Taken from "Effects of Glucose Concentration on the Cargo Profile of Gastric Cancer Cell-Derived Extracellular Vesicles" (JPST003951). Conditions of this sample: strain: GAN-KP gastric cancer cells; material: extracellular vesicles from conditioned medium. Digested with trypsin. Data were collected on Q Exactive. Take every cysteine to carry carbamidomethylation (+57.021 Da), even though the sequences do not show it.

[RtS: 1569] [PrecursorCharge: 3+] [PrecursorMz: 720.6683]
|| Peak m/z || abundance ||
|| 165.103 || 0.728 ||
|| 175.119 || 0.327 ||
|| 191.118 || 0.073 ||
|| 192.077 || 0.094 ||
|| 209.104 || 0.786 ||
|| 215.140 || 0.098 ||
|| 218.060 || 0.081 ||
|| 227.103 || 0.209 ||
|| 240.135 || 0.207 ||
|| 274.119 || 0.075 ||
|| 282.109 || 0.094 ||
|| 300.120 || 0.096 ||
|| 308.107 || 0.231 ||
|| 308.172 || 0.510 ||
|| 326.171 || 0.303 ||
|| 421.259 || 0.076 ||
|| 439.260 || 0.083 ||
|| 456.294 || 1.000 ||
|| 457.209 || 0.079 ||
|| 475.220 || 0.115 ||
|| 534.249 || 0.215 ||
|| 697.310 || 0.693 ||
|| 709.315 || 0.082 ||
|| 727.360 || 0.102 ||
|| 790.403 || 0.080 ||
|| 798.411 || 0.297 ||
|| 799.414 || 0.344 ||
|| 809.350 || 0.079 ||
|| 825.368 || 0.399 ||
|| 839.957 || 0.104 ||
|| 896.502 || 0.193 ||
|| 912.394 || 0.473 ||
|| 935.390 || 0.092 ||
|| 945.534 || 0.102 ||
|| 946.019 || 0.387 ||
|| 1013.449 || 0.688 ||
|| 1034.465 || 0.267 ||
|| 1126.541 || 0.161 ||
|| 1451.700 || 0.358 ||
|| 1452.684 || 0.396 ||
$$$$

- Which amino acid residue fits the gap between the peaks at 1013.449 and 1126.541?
  Taking the difference yields 113.092, in agreement with leucine or isoleucine (L/I), residue mass 113.084.

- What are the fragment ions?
  175.12 [y1 +R]; 534.25 [y4 +NNM]; 697.31 [y5 +Y]; 825.37 [y6 +Q]; 912.39 [y7 +S]; 1013.45 [y8 +T]; 1126.54 [y9 +I]; 1451.70 [y12 +PEV]; 790.40 [y13++ +K]; 308.11 [b2 +FC]; 935.39 [b8]; 1034.47 [b9 +V]; 326.17 [int PEV]

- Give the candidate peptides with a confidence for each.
  FCGSEKPEVITSQYNNMR
Conf.: very strong, 99%

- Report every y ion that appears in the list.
  y1, y4, y5, y6, y7, y8, y9, y12 and y13.

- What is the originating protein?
  Bone morphogenetic protein 1 (Bmp1, P98063), residues 670 to 687.

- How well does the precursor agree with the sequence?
  Error in ppm: +2.5 (calculated m/z 720.6665).

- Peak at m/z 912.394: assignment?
  The ion y7 accounts for m/z 912.394: the last 7 residues (SQYNNMR), charge 1+.